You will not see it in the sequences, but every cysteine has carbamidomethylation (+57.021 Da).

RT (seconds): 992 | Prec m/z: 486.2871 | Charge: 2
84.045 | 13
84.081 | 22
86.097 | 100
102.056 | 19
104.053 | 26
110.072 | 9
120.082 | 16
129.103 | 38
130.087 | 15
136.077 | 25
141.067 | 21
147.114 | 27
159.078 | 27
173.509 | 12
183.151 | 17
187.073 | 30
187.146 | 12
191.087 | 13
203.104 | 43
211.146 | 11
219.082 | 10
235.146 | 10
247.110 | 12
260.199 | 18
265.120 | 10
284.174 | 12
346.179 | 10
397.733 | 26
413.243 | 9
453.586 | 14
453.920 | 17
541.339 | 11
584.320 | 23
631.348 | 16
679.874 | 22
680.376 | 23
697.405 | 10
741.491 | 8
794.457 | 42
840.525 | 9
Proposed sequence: MSLVKPLPS (prob. 85%)
Mods: none
Calculated mass: 970.5521 Da
Matched intensity: 30%
Bond coverage: 5 of 8
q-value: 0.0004
Order not fixed by the main ion series: L3-V4, P6-L7, P8-S9
Annotated peaks: [(84.081, "immonium K-NH3"), (86.097, "immonium L/I"), (104.053, "immonium M"), (191.087, "a2"), (203.104, "y2"), (219.082, "b2"), (413.243, "y4"), (541.339, "y5"), (840.525, "y8")]

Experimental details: The sample derives from Saccharomyces cerevisiae. Conditions of this sample: method: nano C18 LC, Orbitrap Fusion DDA, label-free. Enzyme: trypsin. Precursors were fragmented using HCD.